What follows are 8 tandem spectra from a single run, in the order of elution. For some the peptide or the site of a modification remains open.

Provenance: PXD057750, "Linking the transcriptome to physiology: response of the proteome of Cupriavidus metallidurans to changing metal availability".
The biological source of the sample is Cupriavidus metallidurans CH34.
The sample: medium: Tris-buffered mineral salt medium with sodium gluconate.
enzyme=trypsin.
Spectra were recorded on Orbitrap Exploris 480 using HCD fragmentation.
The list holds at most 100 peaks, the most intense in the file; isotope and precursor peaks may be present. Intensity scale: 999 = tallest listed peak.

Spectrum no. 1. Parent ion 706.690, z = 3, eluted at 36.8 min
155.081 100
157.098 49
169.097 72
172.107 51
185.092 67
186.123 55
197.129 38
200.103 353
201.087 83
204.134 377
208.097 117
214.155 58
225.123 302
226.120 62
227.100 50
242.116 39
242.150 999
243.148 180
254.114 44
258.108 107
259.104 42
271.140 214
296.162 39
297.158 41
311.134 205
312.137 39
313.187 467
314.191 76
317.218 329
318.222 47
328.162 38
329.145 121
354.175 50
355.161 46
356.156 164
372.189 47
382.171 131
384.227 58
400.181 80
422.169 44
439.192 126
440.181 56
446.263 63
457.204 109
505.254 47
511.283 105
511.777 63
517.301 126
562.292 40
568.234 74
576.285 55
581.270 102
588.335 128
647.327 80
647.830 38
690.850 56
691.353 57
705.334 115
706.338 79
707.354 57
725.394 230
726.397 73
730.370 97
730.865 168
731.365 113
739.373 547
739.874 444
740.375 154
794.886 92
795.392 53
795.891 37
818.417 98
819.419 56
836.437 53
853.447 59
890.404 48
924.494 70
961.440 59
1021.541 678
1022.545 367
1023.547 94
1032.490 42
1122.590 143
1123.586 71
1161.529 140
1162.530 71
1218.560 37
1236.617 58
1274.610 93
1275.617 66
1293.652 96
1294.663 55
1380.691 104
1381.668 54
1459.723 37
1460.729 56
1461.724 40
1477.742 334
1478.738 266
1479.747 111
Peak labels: none made
Top hit: no confident match

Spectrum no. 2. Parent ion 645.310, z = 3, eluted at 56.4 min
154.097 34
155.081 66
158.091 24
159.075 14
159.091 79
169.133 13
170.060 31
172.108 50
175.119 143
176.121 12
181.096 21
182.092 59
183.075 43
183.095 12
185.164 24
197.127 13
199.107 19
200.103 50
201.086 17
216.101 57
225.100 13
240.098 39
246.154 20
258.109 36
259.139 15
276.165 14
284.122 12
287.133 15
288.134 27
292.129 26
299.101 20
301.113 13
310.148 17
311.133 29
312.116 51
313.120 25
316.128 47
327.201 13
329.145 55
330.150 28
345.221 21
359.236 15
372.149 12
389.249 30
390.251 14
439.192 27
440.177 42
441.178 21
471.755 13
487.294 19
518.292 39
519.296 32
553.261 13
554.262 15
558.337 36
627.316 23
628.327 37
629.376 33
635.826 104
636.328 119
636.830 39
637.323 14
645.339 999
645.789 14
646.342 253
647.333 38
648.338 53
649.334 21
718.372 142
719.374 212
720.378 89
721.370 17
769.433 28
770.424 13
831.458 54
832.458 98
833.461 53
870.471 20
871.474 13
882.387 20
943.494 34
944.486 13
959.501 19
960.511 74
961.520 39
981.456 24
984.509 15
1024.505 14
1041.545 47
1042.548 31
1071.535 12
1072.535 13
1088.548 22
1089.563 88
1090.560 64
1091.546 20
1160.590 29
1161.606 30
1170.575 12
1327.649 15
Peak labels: 158.091 [y1-NH3] | 159.091 [Imm-W] | 175.119 [y1] | 176.121 [y1 iso1] | 246.154 [y2] | 287.133 [QSA internal] | 288.134 [a2] | 316.128 [b2] | 359.236 [y3] | 487.294 [y4] | 558.337 [y5] | 629.376 [y6] | 719.374 [y15-H2O^2+] | 769.433 [y8] | 870.471 [y9] | 871.474 [y9 iso1] | 984.509 [y10] | 1024.505 [y11-NH3] | 1041.545 [y11] | 1042.548 [y11 iso1] | 1327.649 [y14]
Top hit: WEYQSAQGNTGT(-18.01)AAQIAR, probability 80%; alternatively WEYQSAQGNT(-18.01)GTAAQIAR, probability 5%

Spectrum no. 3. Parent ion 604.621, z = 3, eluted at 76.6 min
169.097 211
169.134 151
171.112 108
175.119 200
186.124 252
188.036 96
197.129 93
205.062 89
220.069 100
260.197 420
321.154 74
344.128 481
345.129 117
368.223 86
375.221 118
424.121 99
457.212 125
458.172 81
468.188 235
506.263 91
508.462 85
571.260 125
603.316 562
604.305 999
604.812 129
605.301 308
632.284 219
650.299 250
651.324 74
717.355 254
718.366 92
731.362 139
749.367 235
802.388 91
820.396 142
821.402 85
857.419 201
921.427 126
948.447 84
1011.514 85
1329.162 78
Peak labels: 171.112 [VA internal] | 205.062 [GM(+15.99) internal] | 260.197 [y2] | 344.128 [PMD internal] | 345.129 [PMD internal iso1] | 375.221 [y3] | 457.212 [PMDL internal] | 458.172 [NPMD internal] | 506.263 [y4] | 632.284 [b5-H2O] | 650.299 [b5] | 717.355 [y6] | 731.362 [b6-H2O] | 749.367 [b6] | 802.388 [b7-H2O] | 820.396 [b7] | 821.402 [b7 iso1] | 857.419 [y8-CH4SO] | 921.427 [y8] | 948.447 [b9]
Top hit: (+57.02)-EGMKFVAAGM(+15.99)NPMDLK, probability 60%; alternatively EGMK(+57.02)FVAAGM(+15.99)NPMDLK, probability 15%

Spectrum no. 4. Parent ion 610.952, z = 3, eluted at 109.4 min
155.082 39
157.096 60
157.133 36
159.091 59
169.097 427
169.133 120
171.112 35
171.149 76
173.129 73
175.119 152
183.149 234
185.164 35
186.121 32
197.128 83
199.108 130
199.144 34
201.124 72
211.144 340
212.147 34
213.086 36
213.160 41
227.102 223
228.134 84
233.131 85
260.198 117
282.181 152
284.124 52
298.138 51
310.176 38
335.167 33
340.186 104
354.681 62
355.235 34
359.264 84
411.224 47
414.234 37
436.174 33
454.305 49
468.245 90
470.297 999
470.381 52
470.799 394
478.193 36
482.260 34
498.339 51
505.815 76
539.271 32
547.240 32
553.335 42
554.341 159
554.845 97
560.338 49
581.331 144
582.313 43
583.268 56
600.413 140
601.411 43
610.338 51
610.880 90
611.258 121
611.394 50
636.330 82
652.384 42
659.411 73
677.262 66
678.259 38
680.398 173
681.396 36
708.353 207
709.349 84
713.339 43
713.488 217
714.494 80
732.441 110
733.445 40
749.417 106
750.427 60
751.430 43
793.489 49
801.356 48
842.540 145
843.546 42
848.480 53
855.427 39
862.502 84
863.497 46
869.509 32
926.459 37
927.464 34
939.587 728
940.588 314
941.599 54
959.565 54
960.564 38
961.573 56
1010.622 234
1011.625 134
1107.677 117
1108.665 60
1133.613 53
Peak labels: 155.082 [b2] | 284.124 [b3] | 310.176 [y2] | 354.681 [y6^2+] | 411.224 [y3] | 482.260 [y4] | 677.262 [b6] | 708.353 [y6] | 855.427 [y7] | 926.459 [y8] | 927.464 [y8 iso1]
Top hit: GPEMFDVQAFPEATYK picked at isotope +1, probability 90%
Bonds covered: 9 of 15; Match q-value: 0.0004

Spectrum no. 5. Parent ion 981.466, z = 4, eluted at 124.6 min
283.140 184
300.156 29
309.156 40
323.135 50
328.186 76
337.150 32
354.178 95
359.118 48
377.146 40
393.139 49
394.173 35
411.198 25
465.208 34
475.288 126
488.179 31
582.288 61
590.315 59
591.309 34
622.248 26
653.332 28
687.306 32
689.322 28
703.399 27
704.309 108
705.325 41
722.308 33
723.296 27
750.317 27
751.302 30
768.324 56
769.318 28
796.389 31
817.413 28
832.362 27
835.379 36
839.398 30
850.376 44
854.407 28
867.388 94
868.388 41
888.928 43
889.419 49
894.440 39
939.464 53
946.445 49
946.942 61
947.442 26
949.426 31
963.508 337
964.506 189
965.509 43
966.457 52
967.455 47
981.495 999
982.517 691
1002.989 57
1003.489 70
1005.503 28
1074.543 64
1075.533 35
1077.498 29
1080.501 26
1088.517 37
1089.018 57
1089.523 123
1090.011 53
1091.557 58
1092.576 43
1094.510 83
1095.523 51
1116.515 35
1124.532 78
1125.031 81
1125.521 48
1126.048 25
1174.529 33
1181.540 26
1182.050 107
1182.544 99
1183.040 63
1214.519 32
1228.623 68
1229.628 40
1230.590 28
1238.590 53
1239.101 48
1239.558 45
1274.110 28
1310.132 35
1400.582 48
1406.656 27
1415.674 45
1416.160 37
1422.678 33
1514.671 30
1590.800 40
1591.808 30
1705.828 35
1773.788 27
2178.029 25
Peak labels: 283.140 [PNA internal] | 300.156 [ALD internal] | 328.186 [b3] | 354.178 [PNAA internal] | 359.118 [DAGD internal] | 377.146 [FND internal] | 393.139 [NDY internal] | 411.198 [QPNA internal] | 475.288 [y4] | 582.288 [PNAALD internal] | 590.315 [y5] | 687.306 [b6-NH3] | 703.399 [y6] | 839.398 [a7] | 850.376 [b7-NH3] | 867.388 [b7] | 868.388 [b7 iso1] | 888.928 [y15^2+] | 946.445 [y16^2+] | 946.942 [y16^2+ iso1] | 947.442 [y16^2+ iso2] | 949.426 [b8-NH3] | 963.508 [y8] | 964.506 [y8 iso1] | 965.509 [y8 iso2] | 966.457 [b8] | 967.455 [b8 iso1] | 1002.989 [y17^2+] | 1003.489 [y17^2+ iso1] | 1074.543 [y9-NH3] | 1077.498 [b9-NH3] | 1080.501 [y19-NH3^2+] | 1089.018 [y19^2+] | 1089.523 [y19^2+ iso1] | 1091.557 [y9] | 1094.510 [b9] | 1095.523 [b9 iso1] | 1124.532 [y20^2+] | 1125.031 [y20^2+ iso1] | 1174.529 [b10-NH3] | 1182.050 [y21^2+] | 1182.544 [y21^2+ iso1] | 1183.040 [y21^2+ iso2] | 1228.623 [y10] | 1229.628 [y10 iso1] | 1238.590 [y22^2+] | 1239.101 [y22^2+ iso1] | 1274.110 [y23^2+] | 1406.656 [y26-NH3^2+] | 1590.800 [y13] | 1591.808 [y13 iso1] | 1705.828 [y14]
Top hit: VVEFNDYVQPNAALDAGDLDAN(+0.98)SFQHQPYLDSQIK, probability 80%; alternatively VVEFNDYVQPNAALDAGDLDANSFQ(+0.98)HQPYLDSQIK, probability 10%

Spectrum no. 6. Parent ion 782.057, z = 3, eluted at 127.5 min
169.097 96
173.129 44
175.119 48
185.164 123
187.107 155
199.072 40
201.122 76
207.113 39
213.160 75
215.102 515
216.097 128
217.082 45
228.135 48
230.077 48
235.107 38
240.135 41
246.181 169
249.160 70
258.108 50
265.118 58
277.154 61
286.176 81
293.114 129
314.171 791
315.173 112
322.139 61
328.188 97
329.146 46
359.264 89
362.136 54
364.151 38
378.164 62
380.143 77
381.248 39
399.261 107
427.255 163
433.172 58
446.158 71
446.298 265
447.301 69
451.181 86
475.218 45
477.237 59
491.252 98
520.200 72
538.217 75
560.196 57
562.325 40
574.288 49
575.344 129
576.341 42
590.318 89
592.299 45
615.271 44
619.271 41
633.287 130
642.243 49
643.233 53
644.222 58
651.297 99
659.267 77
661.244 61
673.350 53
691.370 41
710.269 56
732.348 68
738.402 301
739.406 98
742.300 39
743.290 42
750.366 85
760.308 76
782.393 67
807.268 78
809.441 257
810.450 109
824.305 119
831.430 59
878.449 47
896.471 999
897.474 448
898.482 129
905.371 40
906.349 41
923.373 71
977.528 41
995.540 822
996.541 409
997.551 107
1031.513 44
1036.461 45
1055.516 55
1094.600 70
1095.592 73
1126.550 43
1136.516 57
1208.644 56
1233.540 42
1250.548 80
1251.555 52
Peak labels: 173.129 [SL-CO internal] | 185.164 [VI-CO internal] | 187.107 [a2] | 199.072 [TN(+0.98)-H2O internal] | 201.122 [SL internal] | 207.113 [AY-CO internal] | 213.160 [VI internal] | 215.102 [b2] | 217.082 [TN(+0.98) internal] | 230.077 [DN internal] | 235.107 [AY internal] | 246.181 [y2] | 249.160 [IY-CO internal] | 265.118 [YT internal] | 277.154 [IY internal] | 286.176 [a3] | 293.114 [YE internal] | 314.171 [b3] | 315.173 [b3 iso1] | 322.139 [SAY internal] | 328.188 [DVI internal] | 359.264 [y3] | 362.136 [YTN(+0.98)-H2O internal] | 364.151 [AYE internal] | 380.143 [YTN(+0.98) internal] | 399.261 [a4] | 427.255 [b4] | 446.298 [y4] | 447.301 [y4 iso1] | 451.181 [SAYE internal] | 491.252 [DVIY internal] | 562.325 [a5] | 575.344 [y5] | 590.318 [b5] | 673.350 [b6-H2O] | 691.370 [b6] | 738.402 [y6] | 739.406 [y6 iso1] | 809.441 [y7] | 810.450 [y7 iso1] | 896.471 [y8] | 897.474 [y8 iso1] | 898.482 [y8 iso2] | 977.528 [y9-H2O] | 995.540 [y9] | 996.541 [y9 iso1] | 997.551 [y9 iso2] | 1094.600 [y10] | 1136.516 [b10] | 1208.644 [y11] | 1250.548 [b11] | 1251.555 [b11 iso1]
Top hit: VDVIYTN(+0.98)TDNNVVSAYESLVK, probability 50%; alternatively VDVIYTNTDN(+0.98)NVVSAYESLVK, probability 40%

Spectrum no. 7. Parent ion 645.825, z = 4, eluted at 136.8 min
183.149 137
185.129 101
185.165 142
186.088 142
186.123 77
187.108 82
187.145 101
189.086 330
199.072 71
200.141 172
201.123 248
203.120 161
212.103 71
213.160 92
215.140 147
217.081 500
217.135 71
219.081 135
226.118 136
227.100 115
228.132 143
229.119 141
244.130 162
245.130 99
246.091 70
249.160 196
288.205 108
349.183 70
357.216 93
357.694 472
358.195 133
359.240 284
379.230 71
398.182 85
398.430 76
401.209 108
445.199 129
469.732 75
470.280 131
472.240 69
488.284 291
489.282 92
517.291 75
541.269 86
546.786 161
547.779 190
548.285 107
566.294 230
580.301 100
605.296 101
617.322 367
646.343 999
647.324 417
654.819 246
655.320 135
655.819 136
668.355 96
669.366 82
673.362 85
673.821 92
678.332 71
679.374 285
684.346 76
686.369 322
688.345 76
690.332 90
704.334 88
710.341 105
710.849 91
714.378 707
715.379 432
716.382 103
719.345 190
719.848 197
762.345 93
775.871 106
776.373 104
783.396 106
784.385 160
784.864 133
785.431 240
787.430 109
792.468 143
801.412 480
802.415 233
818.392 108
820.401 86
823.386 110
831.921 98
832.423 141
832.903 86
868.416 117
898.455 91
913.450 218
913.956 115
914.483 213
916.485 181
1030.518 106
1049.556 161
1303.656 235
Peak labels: 185.129 [AI internal] | 185.165 [LV-CO internal] | 189.086 [a2] | 199.072 [b2-H2O] | 200.141 [NI-CO internal] | 201.123 [IS internal] | 213.160 [LV internal] | 217.081 [b2] | 228.132 [NI internal] | 229.119 [DL internal] | 244.130 [DK internal] | 246.091 [MN internal] | 288.205 [y2] | 349.183 [y6-NH3^2+] | 357.216 [LDK internal] | 357.694 [y6^2+] | 358.195 [y6^2+ iso1] | 359.240 [y3] | 401.209 [y7^2+] | 445.199 [b4] | 470.280 [y4-H2O] | 472.240 [DLDK internal] | 488.284 [y4] | 617.322 [y5] | 654.819 [y12^2+] | 655.320 [y12^2+ iso1] | 655.819 [y12^2+ iso2] | 668.355 [b6-H2O] | 686.369 [b6] | 710.341 [y13-H2O^2+] | 710.849 [y13-H2O^2+ iso1] | 714.378 [y6] | 715.379 [y6 iso1] | 716.382 [y6 iso2] | 719.345 [y13^2+] | 719.848 [y13^2+ iso1] | 783.396 [y7-H2O] | 784.385 [y7-NH3] | 785.431 [b7] | 801.412 [y7] | 802.415 [y7 iso1] | 832.903 [y15^2+] | 898.455 [b8-H2O] | 914.483 [y8] | 916.485 [b8] | 1030.518 [b9]
Top hit: TDLDKLVMNIETDGVISPEEAIR + a sodium ion in place of a proton (+21.982 Da) (site open), probability 90%

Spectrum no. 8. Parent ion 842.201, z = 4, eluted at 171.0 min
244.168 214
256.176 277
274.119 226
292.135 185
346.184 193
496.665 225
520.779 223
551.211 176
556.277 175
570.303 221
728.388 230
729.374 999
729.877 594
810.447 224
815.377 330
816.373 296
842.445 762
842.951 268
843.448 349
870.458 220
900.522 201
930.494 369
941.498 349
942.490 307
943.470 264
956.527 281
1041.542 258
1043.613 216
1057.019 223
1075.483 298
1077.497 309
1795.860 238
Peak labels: 256.176 [b2] | 520.779 [b9^2+] | 728.388 [b6] | 870.458 [b16^2+] | 930.494 [y9] | 941.498 [b8] | 956.527 [y18^2+]
Top hit: VRPPYN(+0.98)VNVLTEATALFALEHVAVLDDQAAK, probability 40%; alternatively VRPPYNVN(+0.98)VLTEATALFALEHVAVLDDQAAK, probability 15%